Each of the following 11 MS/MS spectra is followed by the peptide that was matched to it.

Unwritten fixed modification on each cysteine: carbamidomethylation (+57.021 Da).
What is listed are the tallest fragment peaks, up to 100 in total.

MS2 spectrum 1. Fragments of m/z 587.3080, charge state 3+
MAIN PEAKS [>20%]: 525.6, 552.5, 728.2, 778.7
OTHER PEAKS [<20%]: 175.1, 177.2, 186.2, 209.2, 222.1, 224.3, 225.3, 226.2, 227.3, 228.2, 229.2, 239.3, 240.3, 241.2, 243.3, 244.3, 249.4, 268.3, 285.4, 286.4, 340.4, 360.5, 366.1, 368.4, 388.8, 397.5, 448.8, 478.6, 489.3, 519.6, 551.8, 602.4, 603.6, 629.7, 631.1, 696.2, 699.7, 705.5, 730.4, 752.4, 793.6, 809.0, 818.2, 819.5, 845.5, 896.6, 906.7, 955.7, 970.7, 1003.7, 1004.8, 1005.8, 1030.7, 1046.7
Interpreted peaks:
175.1: y1
489.3: y4
602.4: y5
730.4: y6
845.5: y7
631.1: y11 2+
699.7: y12 2+
728.2: y13 2+
778.7: y14 2+
519.6: y14 3+
793.6: b15 2+
603.6: y5 isotope
First choice: GFTGHSSLKDKLEQGR
P(correct): 99%
Runners-up: n/a

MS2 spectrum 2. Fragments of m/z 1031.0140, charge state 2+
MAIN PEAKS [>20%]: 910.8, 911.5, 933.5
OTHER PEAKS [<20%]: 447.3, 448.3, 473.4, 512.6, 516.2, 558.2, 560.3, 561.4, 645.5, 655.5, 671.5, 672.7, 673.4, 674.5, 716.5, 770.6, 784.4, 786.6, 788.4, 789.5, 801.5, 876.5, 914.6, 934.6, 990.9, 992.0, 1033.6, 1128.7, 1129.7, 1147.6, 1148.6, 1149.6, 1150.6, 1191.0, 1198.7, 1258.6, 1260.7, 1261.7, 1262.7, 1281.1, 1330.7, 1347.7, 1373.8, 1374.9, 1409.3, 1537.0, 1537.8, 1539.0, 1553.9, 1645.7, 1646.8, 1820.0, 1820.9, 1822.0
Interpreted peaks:
473.4: y5
716.5: y7
876.5: y8
933.5: y9
1147.6: y11
1260.7: y12
1373.8: y13
1537.0: y14
1820.0: y17
910.8: y17 2+
801.5: b7
914.6: b8
1128.7: b10
784.4: b7-NH3
934.6: y9 isotope
1148.6: y11 isotope
1261.7: y12 isotope
1374.9: y13 isotope
1537.8: y14 isotope
1820.9: y17 isotope
First choice: LQPGEYLLDVGCGWGGLAR
P(correct): 99%
Runners-up: n/a

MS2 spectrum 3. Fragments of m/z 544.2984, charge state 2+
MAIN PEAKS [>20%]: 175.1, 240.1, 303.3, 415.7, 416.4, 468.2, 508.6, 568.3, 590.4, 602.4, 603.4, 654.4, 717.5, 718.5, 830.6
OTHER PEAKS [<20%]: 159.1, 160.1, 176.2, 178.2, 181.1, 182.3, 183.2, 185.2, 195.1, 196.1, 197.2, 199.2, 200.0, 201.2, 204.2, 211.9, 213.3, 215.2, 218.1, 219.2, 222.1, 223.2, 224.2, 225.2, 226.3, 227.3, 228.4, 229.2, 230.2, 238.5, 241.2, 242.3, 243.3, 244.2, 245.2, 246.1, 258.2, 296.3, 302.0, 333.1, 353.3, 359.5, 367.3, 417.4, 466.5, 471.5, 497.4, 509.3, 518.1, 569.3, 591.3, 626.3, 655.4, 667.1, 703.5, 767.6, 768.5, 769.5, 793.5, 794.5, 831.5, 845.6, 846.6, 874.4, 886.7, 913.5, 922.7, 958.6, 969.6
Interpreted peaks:
175.1: y1
303.3: y2
416.4: y3
602.4: y4
302.0: y4 2+
717.5: y5
359.5: y5 2+
830.6: y6
415.7: y6 2+
258.2: b2
913.5: b7
240.1: b2-H2O
353.3: b3-H2O
468.2: b4-H2O
654.4: b5-H2O
767.6: b6-H2O
768.5: b6-NH3
417.4: y3 isotope
603.4: y4 isotope
655.4: b5-H2O isotope
718.5: y5 isotope
769.5: b6-NH3 isotope
831.5: y6 isotope
First choice: EQLDWLKR
P(correct): 99%
Runners-up: n/a

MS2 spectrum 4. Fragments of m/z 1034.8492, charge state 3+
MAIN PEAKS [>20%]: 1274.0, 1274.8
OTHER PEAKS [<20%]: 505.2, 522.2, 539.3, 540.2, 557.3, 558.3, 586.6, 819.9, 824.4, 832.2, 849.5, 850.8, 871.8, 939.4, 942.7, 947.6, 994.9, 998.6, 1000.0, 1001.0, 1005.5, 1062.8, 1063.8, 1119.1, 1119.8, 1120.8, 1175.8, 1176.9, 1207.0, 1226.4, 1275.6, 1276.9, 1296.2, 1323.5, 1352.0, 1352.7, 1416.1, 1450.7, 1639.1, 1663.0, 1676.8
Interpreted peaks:
522.2: y15 3+
1062.8: y20 2+
1119.1: y21 2+
1175.8: y22 2+
1274.0: y24 2+
1323.5: y25 2+
1352.0: y26 2+
557.3: b6
540.2: b6-NH3
558.3: b6 isotope
First choice: ASNQGVPVILDDQSDAGQAYSDAVDRLLGK
P(correct): 90%
Runners-up: n/a

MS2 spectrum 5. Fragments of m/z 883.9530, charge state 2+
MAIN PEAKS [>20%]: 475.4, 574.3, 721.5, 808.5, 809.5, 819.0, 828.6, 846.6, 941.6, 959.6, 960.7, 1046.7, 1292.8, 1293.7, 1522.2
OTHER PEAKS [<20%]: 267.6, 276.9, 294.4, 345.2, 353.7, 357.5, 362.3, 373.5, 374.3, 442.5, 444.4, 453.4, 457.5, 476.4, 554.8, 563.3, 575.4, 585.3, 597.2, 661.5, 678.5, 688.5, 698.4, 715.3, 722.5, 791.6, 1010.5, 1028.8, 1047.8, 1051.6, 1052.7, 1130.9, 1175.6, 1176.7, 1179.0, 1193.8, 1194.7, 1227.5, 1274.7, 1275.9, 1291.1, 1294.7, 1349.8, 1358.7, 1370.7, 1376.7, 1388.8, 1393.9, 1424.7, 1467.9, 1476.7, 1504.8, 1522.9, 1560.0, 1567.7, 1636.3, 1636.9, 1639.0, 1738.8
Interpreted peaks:
374.3: y3
475.4: y4
721.5: y6
808.5: y7
1052.7: y9
1467.9: y13
846.6: b8
959.6: b9
1046.7: b10
1193.8: b11
1292.8: b12
1393.9: b13
1349.8: y12-NH3
698.4: b7-NH3
828.6: b8-H2O
941.6: b9-H2O
1175.6: b11-H2O
1274.7: b12-H2O
1376.7: b13-NH3
1504.8: b14-NH3
444.4: a5
476.4: y4 isotope
722.5: y6 isotope
809.5: y7 isotope
960.7: b9 isotope
1047.8: b10 isotope
1194.7: b11 isotope
1275.9: b12-H2O isotope
1293.7: b12 isotope
First choice: VISTADQMLSFVTQNL
P(correct): 99%
Runners-up: n/a

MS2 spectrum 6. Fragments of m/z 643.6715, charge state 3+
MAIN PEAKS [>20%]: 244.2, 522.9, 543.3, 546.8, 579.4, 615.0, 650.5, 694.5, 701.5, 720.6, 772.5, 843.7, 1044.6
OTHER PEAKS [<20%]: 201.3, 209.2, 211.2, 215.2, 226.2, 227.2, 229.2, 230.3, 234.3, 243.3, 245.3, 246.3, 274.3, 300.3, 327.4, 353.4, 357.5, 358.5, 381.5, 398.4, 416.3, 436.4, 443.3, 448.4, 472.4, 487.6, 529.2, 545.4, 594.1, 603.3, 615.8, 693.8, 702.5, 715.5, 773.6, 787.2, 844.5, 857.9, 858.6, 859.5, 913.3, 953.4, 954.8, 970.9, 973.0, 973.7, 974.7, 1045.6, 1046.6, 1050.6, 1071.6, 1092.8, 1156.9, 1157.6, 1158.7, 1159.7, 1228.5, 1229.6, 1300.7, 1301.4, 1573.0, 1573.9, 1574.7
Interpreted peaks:
244.2: y2
357.5: y3
472.4: y4
543.3: y5
701.5: y7
772.5: y8
443.3: y9 2+
1071.6: y11
416.3: b3
858.6: b7
973.7: b8
487.6: b8 2+
1044.6: b9
522.9: b9 2+
1157.6: b10
579.4: b10 2+
615.0: b11 2+
650.5: b12 2+
693.8: b13 2+
787.2: b15 2+
843.7: b16 2+
226.2: y2-H2O
398.4: b3-H2O
720.6: b14-H2O 2+
702.5: y7 isotope
773.6: y8 isotope
974.7: b8 isotope
1045.6: b9 isotope
1158.7: b10 isotope
First choice: (ac)-MNKSELIDAIAASADIPK
P(correct): 98%
Runners-up: n/a

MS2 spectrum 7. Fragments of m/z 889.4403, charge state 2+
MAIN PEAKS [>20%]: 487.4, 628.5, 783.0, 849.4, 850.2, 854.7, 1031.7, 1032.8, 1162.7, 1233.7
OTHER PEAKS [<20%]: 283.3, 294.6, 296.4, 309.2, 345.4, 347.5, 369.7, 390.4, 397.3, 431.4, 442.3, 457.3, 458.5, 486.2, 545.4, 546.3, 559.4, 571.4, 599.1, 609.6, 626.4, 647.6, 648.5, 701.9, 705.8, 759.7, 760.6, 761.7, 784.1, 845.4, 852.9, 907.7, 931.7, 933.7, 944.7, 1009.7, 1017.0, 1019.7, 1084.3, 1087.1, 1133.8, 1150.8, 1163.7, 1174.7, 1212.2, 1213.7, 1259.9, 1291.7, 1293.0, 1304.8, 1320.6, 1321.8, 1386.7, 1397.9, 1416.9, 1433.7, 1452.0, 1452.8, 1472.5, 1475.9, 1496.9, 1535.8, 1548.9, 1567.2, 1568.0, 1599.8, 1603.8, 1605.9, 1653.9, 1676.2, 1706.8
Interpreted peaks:
345.4: y3
458.5: y4
571.4: y5
628.5: y6
759.7: y7
944.7: y9
1031.7: y10
1162.7: y11
1233.7: y12
1304.8: y13
1452.0: y14
545.4: b5
1019.7: b10
1150.8: b11
1320.6: b13
1433.7: b14
1603.8: b16
1548.9: y15-H2O
309.2: b3-H2O
457.3: b4-NH3
1416.9: b14-NH3
1032.8: y10 isotope
1163.7: y11 isotope
First choice: NPDFAAMSNAMGILGIR
P(correct): 99%
Runners-up: n/a

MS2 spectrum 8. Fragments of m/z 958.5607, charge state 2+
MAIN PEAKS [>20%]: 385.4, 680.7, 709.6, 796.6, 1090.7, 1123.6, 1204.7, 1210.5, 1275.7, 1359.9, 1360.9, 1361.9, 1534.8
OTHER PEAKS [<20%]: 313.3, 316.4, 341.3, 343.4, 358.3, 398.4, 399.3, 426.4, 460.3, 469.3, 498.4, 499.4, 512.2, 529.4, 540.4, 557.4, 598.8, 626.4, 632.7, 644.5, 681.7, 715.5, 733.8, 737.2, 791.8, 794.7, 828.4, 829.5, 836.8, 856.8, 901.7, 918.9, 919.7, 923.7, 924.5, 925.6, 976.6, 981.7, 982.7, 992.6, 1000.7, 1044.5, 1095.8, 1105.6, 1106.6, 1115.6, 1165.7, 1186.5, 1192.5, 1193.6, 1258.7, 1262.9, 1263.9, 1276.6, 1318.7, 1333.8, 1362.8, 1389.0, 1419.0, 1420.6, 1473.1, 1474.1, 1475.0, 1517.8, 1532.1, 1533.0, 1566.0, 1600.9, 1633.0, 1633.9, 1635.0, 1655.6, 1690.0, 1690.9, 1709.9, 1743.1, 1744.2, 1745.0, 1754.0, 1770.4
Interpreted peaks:
385.4: y3
498.4: y4
981.7: y8
1165.7: y10
1262.9: y11
1359.9: y12
680.7: y12 2+
1473.1: y13
737.2: y13 2+
316.4: b3
557.4: b5
1419.0: b13
1532.1: b14
426.4: b4-H2O
540.4: b5-NH3
529.4: a5
626.4: y5 or a6
982.7: y8 isotope
1263.9: y11 isotope
1360.9: y12 isotope
1474.1: y13 isotope
First choice: MLAQLPPALQNLQLPLR
P(correct): 98%
Runners-up: n/a

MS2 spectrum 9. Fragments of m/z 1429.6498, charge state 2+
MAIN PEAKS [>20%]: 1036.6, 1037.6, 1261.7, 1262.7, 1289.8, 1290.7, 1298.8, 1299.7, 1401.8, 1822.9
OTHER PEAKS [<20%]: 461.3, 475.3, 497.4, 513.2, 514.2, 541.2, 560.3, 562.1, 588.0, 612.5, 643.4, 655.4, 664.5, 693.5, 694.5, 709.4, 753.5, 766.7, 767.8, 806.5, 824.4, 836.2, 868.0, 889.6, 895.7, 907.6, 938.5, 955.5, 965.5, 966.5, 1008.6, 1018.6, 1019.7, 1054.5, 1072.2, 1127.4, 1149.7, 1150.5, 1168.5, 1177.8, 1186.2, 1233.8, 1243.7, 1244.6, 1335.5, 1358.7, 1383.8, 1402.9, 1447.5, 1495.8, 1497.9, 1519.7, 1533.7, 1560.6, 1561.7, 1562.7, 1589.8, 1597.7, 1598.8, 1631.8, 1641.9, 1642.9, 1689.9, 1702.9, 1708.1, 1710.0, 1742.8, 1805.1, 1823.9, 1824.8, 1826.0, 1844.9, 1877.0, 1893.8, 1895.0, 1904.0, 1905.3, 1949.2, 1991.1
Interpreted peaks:
955.5: y8
1597.7: y14
1822.9: y16
1893.8: y17
965.5: b9
1036.6: b10
1261.7: b12
1358.7: b13
1641.9: b16
1904.0: b18
1991.1: b19
1298.8: b24 2+
1018.6: b10-H2O
1243.7: b12-H2O
1244.6: b12-NH3
1008.6: a10
1401.8: a14
1233.8: a12 or b23-NH3 2+
966.5: b9 isotope
1019.7: b10-H2O isotope
1037.6: b10 isotope
1262.7: b12 isotope
1598.8: y14 isotope
1823.9: y16 isotope
1895.0: y17 isotope
First choice: ESRPAPQQAAPQPAPDFDSFDDDIPF
P(correct): 90%
Runners-up: n/a

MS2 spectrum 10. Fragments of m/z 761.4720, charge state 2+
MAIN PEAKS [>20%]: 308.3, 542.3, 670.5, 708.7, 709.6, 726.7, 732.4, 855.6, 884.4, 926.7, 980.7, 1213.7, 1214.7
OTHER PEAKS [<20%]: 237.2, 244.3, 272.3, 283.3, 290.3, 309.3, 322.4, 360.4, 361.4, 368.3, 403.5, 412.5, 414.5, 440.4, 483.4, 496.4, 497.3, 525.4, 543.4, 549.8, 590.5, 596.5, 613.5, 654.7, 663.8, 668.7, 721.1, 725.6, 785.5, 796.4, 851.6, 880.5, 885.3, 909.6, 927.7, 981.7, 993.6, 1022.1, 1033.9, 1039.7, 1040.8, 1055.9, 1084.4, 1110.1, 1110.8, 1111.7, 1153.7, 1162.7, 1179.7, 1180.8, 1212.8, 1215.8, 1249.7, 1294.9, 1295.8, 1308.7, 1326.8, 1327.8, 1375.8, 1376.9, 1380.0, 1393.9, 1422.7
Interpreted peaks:
542.3: y5
613.5: y6
726.7: y7
855.6: y8
926.7: y9
1039.7: y10
1110.8: y11
1294.9: y13
1393.9: y14
412.5: b4
483.4: b5
596.5: b6
796.4: b8
909.6: b9
980.7: b10
525.4: y5-NH3
543.4: y5 isotope
927.7: y9 isotope
981.7: b10 isotope
1040.8: y10 isotope
1111.7: y11 isotope
1295.8: y13 isotope
First choice: KVALALAELAPANLK
P(correct): 99%
Runners-up: n/a

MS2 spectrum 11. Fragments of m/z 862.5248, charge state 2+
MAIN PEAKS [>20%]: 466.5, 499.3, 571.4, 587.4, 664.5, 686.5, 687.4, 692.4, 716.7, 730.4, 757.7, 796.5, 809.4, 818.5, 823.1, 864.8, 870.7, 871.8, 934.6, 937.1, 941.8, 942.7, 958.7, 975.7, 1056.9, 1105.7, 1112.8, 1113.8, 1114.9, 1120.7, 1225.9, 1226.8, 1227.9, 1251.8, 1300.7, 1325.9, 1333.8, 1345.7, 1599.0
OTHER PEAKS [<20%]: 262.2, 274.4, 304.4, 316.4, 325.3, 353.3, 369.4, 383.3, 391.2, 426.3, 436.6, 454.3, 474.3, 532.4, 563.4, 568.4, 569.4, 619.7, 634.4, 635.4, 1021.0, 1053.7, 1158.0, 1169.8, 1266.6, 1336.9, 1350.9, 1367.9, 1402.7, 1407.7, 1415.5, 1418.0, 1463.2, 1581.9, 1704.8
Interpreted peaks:
262.2: y2
474.3: y4
587.4: y5
686.5: y6
757.7: y7
870.7: y8
941.8: y9
1112.8: y11
1225.9: y12
499.3: b5
383.3: b4-NH3
1120.7: b12-NH3
871.8: y8 isotope
942.7: y9 isotope
1113.8: y11 isotope
1226.8: y12 isotope
First choice: TALNVIGNALAVLVISR
P(correct): 99%
Runners-up: n/a

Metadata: For digestion, trypsin was used. Instrument | LTQ Orbitrap Velos. Fragments were measured at unit resolution, so match them within 0.5 m/z.